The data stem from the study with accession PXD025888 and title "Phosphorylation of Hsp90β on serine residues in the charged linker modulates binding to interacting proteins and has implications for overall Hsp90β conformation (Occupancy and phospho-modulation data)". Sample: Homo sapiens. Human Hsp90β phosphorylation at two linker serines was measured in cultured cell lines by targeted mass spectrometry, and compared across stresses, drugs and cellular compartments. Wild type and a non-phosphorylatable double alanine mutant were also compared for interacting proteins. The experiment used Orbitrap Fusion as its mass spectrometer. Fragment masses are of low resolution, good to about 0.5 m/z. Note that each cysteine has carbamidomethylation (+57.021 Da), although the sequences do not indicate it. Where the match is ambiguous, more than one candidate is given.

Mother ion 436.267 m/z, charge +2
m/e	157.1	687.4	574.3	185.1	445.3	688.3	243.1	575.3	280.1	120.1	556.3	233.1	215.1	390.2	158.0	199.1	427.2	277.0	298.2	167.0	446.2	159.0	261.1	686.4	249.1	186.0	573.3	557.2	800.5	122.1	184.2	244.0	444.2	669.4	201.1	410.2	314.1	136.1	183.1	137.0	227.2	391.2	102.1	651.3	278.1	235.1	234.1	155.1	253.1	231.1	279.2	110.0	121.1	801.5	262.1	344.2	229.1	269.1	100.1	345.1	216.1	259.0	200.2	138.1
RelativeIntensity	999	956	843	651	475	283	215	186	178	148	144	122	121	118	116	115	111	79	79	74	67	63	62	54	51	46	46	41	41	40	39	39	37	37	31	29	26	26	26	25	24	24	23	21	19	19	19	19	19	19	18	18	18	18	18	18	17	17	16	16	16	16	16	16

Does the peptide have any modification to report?
Yes: a heavy SILAC label on R7.

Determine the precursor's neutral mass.
The calculation (m/z − 1.00728) × 2 returns 870.519 Da.

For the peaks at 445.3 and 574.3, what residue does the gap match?
A difference of 129.0 is observed; it matches glutamate (E), residue mass 129.0.

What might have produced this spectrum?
{"ALIEFIR(+10)": "99%"}

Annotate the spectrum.
a2 = 157.1, y5 = 687.4, y4 = 574.3, y1 or b2 = 185.1, y3 = 445.3, y5 13C = 688.3, y4 13C = 575.3, b3-H2O or y2-H2O = 280.1, imm(F) = 120.1, b5-H2O or y4-H2O = 556.3, y3 13C = 446.2, y6 = 800.5, y6 13C = 801.5

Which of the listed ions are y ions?
y3, y4, y5 and y6.